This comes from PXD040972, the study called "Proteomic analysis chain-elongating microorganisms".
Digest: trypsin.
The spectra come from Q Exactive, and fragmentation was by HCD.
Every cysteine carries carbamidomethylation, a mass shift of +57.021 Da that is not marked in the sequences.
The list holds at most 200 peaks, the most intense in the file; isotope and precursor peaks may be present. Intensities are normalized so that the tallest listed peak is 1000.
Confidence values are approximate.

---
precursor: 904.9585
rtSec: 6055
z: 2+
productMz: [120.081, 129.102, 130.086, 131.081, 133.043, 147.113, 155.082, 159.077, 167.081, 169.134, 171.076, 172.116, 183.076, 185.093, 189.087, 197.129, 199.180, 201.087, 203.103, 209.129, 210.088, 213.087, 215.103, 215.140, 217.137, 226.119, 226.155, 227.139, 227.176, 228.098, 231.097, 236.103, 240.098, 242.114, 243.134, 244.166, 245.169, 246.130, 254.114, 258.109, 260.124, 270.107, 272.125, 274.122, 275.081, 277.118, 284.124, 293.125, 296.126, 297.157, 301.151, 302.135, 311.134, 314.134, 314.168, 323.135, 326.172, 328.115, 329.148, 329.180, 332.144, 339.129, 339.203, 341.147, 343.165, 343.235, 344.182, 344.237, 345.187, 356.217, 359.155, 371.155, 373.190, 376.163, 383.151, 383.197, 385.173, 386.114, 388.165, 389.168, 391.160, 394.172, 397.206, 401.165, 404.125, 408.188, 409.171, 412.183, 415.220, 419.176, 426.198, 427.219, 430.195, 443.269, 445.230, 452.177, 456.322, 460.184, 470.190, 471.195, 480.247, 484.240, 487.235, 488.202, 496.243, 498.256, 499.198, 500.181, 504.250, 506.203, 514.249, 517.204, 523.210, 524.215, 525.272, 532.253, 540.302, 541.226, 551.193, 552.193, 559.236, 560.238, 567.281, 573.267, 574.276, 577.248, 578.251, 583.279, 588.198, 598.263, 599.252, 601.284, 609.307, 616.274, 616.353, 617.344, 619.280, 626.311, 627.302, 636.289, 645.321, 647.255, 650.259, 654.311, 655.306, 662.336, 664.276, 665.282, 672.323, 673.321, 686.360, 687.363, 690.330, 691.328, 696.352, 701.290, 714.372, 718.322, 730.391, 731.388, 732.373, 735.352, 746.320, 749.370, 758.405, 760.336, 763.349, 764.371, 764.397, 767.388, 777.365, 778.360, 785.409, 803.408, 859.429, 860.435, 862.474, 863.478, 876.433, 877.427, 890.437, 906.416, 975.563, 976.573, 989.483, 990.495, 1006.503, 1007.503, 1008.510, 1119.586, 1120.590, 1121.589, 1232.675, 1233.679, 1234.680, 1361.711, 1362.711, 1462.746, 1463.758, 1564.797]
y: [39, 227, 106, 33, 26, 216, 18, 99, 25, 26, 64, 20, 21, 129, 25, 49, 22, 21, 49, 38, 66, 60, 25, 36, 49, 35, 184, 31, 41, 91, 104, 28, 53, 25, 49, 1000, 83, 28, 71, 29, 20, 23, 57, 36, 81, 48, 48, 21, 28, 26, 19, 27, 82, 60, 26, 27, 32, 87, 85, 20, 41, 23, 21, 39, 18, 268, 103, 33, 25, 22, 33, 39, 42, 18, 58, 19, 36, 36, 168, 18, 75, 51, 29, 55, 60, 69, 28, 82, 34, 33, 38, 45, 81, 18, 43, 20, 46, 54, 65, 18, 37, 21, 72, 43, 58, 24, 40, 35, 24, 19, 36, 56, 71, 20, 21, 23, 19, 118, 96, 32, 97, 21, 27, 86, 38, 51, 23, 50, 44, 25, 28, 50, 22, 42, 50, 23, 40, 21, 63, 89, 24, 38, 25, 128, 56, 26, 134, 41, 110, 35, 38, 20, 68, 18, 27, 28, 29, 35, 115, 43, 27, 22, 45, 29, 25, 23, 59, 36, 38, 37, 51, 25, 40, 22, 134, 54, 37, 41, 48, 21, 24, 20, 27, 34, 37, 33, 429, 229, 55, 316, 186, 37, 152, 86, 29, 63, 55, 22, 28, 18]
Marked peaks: 120.08 (immonium F), 129.10 (y(1)-H2O), 130.09 (y(1)-NH3), 131.08 (a(2)), 133.04 (immonium C(cam)), 147.11 (y(1)), 159.08 (b(2)), 169.13 (internal VP-CO), 171.08 (internal ST-H2O), 185.09 (internal TT-H2O), 189.09 (internal ST), 197.13 (internal VP), 199.18 (internal LI-CO), 203.10 (internal TT), 213.09 (internal TE-H2O), 215.14 (internal EL-CO), 226.16 (y(2)-H2O), 227.14 (y(2)-NH3), 227.18 (internal LI), 228.10 (b(3)-H2O), 231.10 (internal TE), 243.13 (internal EL), 244.17 (y(2)), 245.17 (y(2) M+1), 246.13 (internal CI-CO), 274.12 (internal CI), 275.08 (internal NC), 277.12 (internal FE), 314.13 (internal TTE-H2O), 326.17 (internal TEL-H2O), 329.15 (b(4)-H2O), 332.14 (internal TTE), 343.24 (y(3)), 344.18 (internal TEL), 344.24 (y(3) M+1), 345.19 (internal TEL M+1), 356.22 (internal ELI), 373.19 (internal CIV), 386.11 (internal ENC-H2O), 388.17 (internal NCI), 389.17 (internal NCI M+1), 391.16 (internal FEN), 404.13 (internal ENC), 419.18 (internal STTE), 430.20 (b(5)-H2O), 445.23 (internal TTEL), 456.32 (y(4)), 487.24 (internal NCIV), 517.20 (internal ENCI), 551.19 (internal FENC), 552.19 (internal FENC M+1), 559.24 (b(6)-H2O), 560.24 (b(6)-H2O M+1), 577.25 (b(6)), 578.25 (b(6) M+1), 616.35 (y(5)), 662.34 (a(7)), 672.32 (b(7)-H2O), 673.32 (b(7)-H2O M+1), 690.33 (b(7)), 691.33 (b(7) M+1), 730.39 (y(6)), 731.39 (y(6) M+1), 785.41 (b(8)-H2O), 803.41 (b(8)), 859.43 (y(7)), 860.44 (y(7) M+1), 989.48 (y(8)-NH3), 1006.50 (y(8)), 1007.50 (y(8) M+1), 1008.51 (y(8) M+2), 1119.59 (y(9)), 1120.59 (y(9) M+1), 1121.59 (y(9) M+2), 1232.68 (y(10)), 1233.68 (y(10) M+1), 1234.68 (y(10) M+2), 1361.71 (y(11)), 1362.71 (y(11) M+1), 1462.75 (y(12)), 1463.76 (y(12) M+1)
First choice: ASSTTELIFENCIVPK
Probability correct: 99%
Modifications: only the fixed ones | Molecular formula: C79H129N19O27S | Error: -0.1 ppm | Stretches of unproven order: A1-S2, S3-T4